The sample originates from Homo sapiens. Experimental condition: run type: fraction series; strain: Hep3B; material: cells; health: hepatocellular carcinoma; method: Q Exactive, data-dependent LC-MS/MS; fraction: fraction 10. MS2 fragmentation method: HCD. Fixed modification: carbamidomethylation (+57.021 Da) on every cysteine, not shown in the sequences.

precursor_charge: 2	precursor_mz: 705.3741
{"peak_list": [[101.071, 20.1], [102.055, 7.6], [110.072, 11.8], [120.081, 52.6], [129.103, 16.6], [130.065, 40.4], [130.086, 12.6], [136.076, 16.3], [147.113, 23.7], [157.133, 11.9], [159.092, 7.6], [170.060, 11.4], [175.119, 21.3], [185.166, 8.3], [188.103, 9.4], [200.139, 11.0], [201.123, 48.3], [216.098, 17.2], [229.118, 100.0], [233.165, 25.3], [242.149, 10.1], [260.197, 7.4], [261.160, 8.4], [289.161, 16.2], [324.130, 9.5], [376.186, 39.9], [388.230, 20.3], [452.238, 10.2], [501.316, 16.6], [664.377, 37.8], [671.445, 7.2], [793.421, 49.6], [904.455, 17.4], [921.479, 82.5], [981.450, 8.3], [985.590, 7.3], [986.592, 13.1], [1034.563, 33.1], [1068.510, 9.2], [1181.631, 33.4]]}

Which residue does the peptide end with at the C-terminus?
It is arginine (R).

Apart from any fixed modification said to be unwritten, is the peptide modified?
No.

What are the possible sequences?
VEFLQEYIVNR
Probability: 99%

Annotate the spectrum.
imm. Q (101.071), imm. E (102.055), imm. F (120.081), imm. Y (136.076), y1 (175.119), a2 (201.123), b2 (229.118), int. FL-CO (233.165), int. LQ (242.149), int. FL (261.160), y2 (289.161), b3 (376.186), y3 (388.230), y7-H2O(2+) (452.238), y4 (501.316), y5 (664.377), y6 (793.421), y7-NH3 (904.455), y7 (921.479), y8 (1034.563), y9 (1181.631)

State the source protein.
A-kinase anchor protein 8 (AKAP8, O43823), residues 430 to 440.

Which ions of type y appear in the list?
y1, y2, y3, y4, y5, y6, y7, y8 and y9.

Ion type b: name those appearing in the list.
b2 and b3.